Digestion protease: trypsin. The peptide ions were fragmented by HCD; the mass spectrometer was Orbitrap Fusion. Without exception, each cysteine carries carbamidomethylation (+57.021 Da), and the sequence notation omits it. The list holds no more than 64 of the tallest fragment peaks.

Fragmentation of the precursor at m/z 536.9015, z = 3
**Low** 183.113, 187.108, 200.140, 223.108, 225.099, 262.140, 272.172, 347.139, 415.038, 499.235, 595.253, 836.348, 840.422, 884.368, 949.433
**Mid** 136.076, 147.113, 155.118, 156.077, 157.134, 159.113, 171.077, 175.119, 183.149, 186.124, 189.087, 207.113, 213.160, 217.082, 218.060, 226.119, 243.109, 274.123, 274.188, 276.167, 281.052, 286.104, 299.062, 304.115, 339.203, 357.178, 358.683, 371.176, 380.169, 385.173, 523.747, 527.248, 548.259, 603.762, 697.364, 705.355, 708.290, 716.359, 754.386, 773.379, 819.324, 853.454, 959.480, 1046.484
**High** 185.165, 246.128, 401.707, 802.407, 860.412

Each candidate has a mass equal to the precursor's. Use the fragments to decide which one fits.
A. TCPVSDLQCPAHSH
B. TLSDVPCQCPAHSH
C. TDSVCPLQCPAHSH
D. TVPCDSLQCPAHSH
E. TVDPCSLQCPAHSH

Candidate C. Counting the matched b and y ions gives 7 for A, 6 for B, 12 for C, 7 for D and 7 for E.

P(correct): 99%
Fragment ions:
156.077 → y1
189.087 → a2
217.082 → b2
225.099 → y2-18
243.109 → y2
286.104 → b3-18
304.115 → b3
339.203 → PLQ internal
347.139 → SVC internal
371.176 → CPL internal
380.169 → y3
385.173 → b4-18
499.235 → CPLQ internal
523.747 → y9^2
548.259 → y5
595.253 → y10-17^2
603.762 → y10^2
708.290 → y6
819.324 → y7-17
836.348 → y7
949.433 → y8
1046.484 → y9